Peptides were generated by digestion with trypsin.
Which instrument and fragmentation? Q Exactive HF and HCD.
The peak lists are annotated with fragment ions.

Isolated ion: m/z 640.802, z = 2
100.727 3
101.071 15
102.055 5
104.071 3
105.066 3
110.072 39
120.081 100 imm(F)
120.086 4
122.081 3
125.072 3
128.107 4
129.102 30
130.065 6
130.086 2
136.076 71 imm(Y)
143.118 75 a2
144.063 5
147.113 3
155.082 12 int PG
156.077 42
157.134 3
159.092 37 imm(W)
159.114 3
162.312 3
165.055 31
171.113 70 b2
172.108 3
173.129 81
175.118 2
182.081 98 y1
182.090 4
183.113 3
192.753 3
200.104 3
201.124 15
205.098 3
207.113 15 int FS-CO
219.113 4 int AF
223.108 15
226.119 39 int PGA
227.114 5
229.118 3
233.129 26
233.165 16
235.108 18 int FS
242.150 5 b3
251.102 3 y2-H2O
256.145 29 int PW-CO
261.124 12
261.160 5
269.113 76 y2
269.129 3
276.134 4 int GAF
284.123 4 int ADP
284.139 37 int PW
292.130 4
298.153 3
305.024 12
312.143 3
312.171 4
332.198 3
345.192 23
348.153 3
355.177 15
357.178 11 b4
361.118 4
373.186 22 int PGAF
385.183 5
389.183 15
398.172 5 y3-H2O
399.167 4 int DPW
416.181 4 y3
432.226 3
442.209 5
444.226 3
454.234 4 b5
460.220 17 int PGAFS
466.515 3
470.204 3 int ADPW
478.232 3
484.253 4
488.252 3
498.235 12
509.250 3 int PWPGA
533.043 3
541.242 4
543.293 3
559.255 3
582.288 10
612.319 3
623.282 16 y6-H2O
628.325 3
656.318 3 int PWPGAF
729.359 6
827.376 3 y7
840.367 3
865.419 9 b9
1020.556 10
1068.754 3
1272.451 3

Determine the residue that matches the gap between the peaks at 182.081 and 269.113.
The gap amounts to 87.032; the matching residue is serine (S) at residue mass 87.032.

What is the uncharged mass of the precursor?
Neutral mass: 1279.589 Da; formula: (m/z − 1.00728) × 2.

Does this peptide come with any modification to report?
Nope.

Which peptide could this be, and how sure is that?
1. AVADPWPGAFSY, secure

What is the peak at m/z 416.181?
Peak at m/z 416.181, assigned y3: the last 3 residues (FSY), charge 1+.